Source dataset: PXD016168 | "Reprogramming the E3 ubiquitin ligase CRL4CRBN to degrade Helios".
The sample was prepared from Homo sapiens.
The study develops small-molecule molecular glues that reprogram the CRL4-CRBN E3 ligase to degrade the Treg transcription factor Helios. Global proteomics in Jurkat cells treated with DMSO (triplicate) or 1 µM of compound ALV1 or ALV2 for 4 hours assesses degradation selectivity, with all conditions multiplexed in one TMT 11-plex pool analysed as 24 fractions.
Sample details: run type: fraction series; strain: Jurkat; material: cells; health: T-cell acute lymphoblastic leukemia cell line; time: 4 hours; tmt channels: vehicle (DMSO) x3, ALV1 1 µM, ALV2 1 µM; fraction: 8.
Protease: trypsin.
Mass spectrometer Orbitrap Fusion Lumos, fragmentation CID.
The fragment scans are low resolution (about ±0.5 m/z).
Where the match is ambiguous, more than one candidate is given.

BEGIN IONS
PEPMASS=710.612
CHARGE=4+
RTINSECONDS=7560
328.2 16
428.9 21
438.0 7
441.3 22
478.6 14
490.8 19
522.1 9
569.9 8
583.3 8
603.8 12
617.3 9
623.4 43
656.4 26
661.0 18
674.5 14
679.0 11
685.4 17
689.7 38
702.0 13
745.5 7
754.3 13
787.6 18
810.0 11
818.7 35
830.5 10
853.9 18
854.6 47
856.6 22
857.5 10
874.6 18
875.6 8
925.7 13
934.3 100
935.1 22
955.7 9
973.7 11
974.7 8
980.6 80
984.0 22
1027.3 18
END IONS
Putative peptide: [TMT6plex]-LETTLSVC[Carbamidomethyl]AEEPDHGQLFTHLGR
Confidence: 90%
PTMs: a TMT 6/10/11-plex tag on the N-terminus and carbamidomethylation on C8 | Molecular formula: C120[13C]4H196N33[15N]O40S | Calculated mass: 2838.4173 Da | Explained intensity: 56% | Bond coverage: 9 of 22 | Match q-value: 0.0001 | Neutral mass: 2838.419 Da | Residues the ladder does not order: L1-T4, P12-F18, T19-R23
Assignments: 328.2 = y(3)-NH3; 438.0 = b(6)++; 569.9 = y(15)+++; 583.3 = y(5); 623.4 = y(16)+++; 656.4 = b(4)-H2O or y(17)+++; 674.5 = b(4); 685.4 = y(18)+++; 689.7 = y(12)++; 754.3 = y(13)++; 787.6 = b(5); 818.7 = y(14)++; 853.9 = y(15)++; 856.6 = b(6)-H2O; 857.5 = b(6)-H2O isotope; 874.6 = b(6); 875.6 = b(6) isotope; 934.3 = y(16)++; 955.7 = b(7)-H2O; 973.7 = b(7); 974.7 = b(7) isotope; 1027.3 = y(18)++